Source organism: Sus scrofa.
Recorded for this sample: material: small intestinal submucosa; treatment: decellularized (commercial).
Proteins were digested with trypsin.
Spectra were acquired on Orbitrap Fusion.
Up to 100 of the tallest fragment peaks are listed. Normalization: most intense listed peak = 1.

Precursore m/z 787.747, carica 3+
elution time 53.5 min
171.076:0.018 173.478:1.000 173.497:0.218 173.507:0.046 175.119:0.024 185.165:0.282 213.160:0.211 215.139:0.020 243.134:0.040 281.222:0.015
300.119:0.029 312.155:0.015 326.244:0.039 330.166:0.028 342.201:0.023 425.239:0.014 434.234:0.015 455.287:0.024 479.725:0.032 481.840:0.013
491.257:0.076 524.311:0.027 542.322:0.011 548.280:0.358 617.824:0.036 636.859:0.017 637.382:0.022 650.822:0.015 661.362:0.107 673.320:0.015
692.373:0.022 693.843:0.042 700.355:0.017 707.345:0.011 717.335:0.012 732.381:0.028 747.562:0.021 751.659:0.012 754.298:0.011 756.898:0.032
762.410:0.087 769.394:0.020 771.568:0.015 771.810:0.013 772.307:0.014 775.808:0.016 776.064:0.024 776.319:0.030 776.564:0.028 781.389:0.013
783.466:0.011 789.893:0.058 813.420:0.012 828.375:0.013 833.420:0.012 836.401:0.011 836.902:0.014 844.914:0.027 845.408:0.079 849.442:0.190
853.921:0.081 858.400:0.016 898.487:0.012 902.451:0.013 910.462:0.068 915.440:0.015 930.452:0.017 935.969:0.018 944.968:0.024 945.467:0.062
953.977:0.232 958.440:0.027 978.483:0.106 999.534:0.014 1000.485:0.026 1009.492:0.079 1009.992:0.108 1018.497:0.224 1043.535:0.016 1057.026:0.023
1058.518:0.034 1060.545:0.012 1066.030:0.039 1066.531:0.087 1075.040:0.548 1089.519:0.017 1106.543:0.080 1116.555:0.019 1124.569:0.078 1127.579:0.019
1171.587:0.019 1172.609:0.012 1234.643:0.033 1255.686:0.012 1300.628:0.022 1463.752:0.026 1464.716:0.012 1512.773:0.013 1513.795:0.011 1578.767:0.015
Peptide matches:
1. IVIESLQDTQKQESTLGGGTTR - near certain, 99%
Chemical formula: C98H169N29O38
Intensity explained: 65%
Precursor neutral mass: 2360.219 Da
Explained peaks: y1 = 175.119, a2 = 185.165, b2 = 213.160, int. TL = 215.139, int. IE = 243.134, int. IES-H2O = 312.155, b3 = 326.244, int. IES = 330.166, int. VIE = 342.201, y4 = 434.234, b4 = 455.287, y5 = 491.257, b5-H2O = 524.311, b5 = 542.322, y6 = 548.280, y12++ = 617.824, y7 = 661.362, b12++ = 692.373, y14++ = 732.381, b13++ = 756.898, y8 = 762.410, b7 = 783.466, y15++ = 789.893, y16-H2O++ = 844.914, y16-NH3++ = 845.408, y9 = 849.442, y16++ = 853.921, b8 = 898.487, y17++ = 910.462, y18-H2O++ = 944.968, y18-NH3++ = 945.467, y18++ = 953.977, y10 = 978.483, b9 = 999.534, y19-H2O++ = 1009.492, y19-NH3++ = 1009.992, y19++ = 1018.497, b20++ = 1043.535, y20-H2O++ = 1066.030, y20-NH3++ = 1066.531, y20++ = 1075.040, y11-NH3 = 1089.519, y11 = 1106.543, y21++ = 1124.569, b10 = 1127.579, y12 = 1234.643, b11 = 1255.686, y14 = 1463.752, b13 = 1512.773, y15 = 1578.767